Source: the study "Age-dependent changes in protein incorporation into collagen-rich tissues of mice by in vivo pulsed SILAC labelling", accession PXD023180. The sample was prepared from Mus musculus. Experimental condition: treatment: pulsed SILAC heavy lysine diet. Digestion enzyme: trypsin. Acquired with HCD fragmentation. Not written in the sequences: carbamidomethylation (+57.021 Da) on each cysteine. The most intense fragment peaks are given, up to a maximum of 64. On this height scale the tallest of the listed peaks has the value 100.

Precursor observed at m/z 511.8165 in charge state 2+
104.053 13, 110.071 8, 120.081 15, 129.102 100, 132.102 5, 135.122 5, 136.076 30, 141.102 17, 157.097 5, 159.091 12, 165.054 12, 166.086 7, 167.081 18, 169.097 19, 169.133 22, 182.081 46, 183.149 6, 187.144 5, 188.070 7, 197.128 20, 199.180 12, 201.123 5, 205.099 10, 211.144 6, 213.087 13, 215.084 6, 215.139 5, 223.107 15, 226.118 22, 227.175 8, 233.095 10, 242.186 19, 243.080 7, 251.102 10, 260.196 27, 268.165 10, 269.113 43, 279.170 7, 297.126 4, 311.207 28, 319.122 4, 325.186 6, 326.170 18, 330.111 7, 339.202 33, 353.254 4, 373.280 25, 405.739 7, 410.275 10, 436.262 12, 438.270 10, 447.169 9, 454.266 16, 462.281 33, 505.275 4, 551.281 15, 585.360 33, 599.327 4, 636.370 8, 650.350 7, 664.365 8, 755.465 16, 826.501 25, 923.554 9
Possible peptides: {"VPAGLPDLKL": "high"}
Error: +1.2 ppm
Bonds covered: 8 of 9
Organism: Mus musculus
Observed mass: 1021.618 Da
Interpreted peaks: 339.202 (PAGL internal); 585.360 (y5); 462.281 (y9++); 260.196 (y2); 373.280 (y3); 826.501 (y8); 226.118 (PAG internal); 169.133 (a2); 197.128 (b2); 242.186 (y2-H2O); 326.170 (LPD internal); 454.266 (PDLK internal); 755.465 (y7); 551.281 (PAGLPD internal); 268.165 (b3); 438.270 (b5); 410.275 (a5); 923.554 (y9); 650.350 (b7); 325.186 (b4); 132.102 (y1)